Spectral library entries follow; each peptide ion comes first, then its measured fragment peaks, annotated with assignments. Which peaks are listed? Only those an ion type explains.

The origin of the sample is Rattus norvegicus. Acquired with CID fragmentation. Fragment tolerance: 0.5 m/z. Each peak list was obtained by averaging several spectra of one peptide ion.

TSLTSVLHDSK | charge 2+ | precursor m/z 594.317
(129.10 m/z, 45) = y1-H2O,(161.10 m/z, 114) = a2,(171.07 m/z, 47) = b2-H2O,(189.10 m/z, 193) = b2,(216.10 m/z, 158) = y2-H2O,
(234.13 m/z, 219) = y2,(284.17 m/z, 261) = b3-H2O,(302.20 m/z, 87) = b3,(349.17 m/z, 126) = y3,(385.20 m/z, 74) = b4-H2O,
(393.23 m/z, 43) = y7 2+,(403.23 m/z, 70) = b4,(443.73 m/z, 129) = y8 2+,(468.27 m/z, 96) = y4-H2O,(472.23 m/z, 65) = b5-H2O,
(486.23 m/z, 325) = y4,(500.30 m/z, 324) = y9 2+,(543.83 m/z, 115) = y10 2+,(571.30 m/z, 59) = b6-H2O,(581.37 m/z, 46) = y5-H2O,
(585.30 m/z, 277) = precursor-H2O 2+,(599.30 m/z, 368) = y5,(698.37 m/z, 212) = y6,(767.47 m/z, 95) = y7-H2O,(785.43 m/z, 671) = y7,
(868.50 m/z, 192) = y8-H2O,(886.53 m/z, 1000) = y8,(936.57 m/z, 70) = b9-H2O,(954.47 m/z, 279) = b9,(999.53 m/z, 435) = y9
Conf.: confident